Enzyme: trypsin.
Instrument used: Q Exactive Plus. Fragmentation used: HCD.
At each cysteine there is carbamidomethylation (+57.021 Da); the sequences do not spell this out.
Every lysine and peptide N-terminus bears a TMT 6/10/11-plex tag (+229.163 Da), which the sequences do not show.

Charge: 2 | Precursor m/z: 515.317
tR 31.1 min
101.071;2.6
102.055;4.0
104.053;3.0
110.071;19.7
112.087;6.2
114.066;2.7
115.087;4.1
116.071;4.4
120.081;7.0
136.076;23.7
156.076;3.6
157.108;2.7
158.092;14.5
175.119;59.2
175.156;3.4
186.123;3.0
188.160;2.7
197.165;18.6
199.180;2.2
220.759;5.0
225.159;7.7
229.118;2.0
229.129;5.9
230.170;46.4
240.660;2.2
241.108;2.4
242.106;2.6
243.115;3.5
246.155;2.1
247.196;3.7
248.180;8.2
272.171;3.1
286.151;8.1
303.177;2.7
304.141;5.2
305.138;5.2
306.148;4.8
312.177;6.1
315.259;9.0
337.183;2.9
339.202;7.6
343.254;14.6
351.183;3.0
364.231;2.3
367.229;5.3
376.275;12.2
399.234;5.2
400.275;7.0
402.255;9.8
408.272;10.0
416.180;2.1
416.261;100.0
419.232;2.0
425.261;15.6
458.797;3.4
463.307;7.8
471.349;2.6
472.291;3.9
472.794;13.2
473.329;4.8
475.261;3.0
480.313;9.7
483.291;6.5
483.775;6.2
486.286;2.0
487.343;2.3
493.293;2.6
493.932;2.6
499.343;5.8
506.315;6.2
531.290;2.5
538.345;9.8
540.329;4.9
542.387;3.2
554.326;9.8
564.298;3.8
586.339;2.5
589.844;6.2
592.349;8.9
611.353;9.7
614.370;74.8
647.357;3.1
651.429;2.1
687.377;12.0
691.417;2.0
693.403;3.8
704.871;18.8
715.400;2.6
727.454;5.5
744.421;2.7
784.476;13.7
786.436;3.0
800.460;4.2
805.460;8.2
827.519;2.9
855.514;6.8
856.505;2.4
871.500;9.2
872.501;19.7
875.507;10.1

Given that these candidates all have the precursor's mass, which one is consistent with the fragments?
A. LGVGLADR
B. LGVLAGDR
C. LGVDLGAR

Selected: C, LGVDLGAR.

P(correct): 99%
Matched peaks: 112.087 -> Imm-R-NH3, 157.108 -> y1-H2O, 158.092 -> y1-NH3, 175.119 -> y1, 229.118 -> int DL, 229.129 -> y2-NH3, 230.170 -> whole tag, 246.155 -> y2, 286.151 -> y3-NH3, 303.177 -> y3, 315.259 -> a1, 343.254 -> b1, 399.234 -> y4-NH3, 400.275 -> b2, 416.261 -> y4, 471.349 -> a3, 499.343 -> b3, 506.315 -> parent-H2O(2+), 531.290 -> y5, 614.370 -> b4, 687.377 -> y7, 727.454 -> b5, 784.476 -> b6, 827.519 -> a7, 855.514 -> b7